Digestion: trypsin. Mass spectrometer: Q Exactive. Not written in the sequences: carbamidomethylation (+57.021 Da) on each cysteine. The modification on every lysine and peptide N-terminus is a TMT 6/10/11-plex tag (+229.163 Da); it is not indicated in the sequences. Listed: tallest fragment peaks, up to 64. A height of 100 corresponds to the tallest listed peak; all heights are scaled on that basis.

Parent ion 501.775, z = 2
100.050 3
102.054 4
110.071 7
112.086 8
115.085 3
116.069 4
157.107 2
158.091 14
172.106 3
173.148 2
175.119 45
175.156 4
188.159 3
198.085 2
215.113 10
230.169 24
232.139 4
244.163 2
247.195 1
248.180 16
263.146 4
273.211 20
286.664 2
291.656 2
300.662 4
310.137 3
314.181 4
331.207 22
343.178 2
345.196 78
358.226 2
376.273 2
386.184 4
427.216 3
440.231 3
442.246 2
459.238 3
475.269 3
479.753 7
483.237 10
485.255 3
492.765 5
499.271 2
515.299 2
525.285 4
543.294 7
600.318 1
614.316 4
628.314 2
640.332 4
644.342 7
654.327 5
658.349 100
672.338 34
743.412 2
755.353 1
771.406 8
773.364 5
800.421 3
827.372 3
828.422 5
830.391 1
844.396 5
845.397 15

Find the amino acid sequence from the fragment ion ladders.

With m/z 501.775 and charge 2+, the precursor has a neutral mass of 1001.535 Da.

y-ion series, C-terminus onward, starting at 19.018 (water plus a proton):
y1 175.119: +156.101 = R
y2 232.139: +57.020 = G
y3 331.207: +99.068 = V
y? 658.349: +327.142 = a gap that this step does not resolve
Remainder from the last y ion to MH+: 344.19 = D with the terminal +229.16

b ladder, starting at 1.007 for a proton, read from the N-terminus:
b1 345.196: +344.189 = D with the terminal +229.16
b2 442.246: +97.050 = P
b3 543.294: +101.048 = T
b4 672.338: +129.044 = E
b5 771.406: +99.068 = V
b6 828.422: +57.016 = G
Beyond the last b ion, up to the whole peptide (MH+, less water): 156.11 = R

matched_peptide = DPTEVGR; calculated_mass = 1001.534 Da.

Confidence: 0.99
Peak labels: 102.054 (imm(E)); 112.086 (imm(R-17)); 157.107 (y1-18); 158.091 (y1-17); 175.119 (y1); 215.113 (y2-17); 230.169 (whole tag); 232.139 (y2); 314.181 (y3-17); 331.207 (y3); 345.196 (b1); 427.216 (int PTEV); 442.246 (b2); 492.765 (prec-18(2+)); 515.299 (a3); 525.285 (b3-18); 543.294 (b3); 644.342 (a4); 654.327 (b4-18); 658.349 (y6); 672.338 (b4); 743.412 (a5); 771.406 (b5); 828.422 (b6)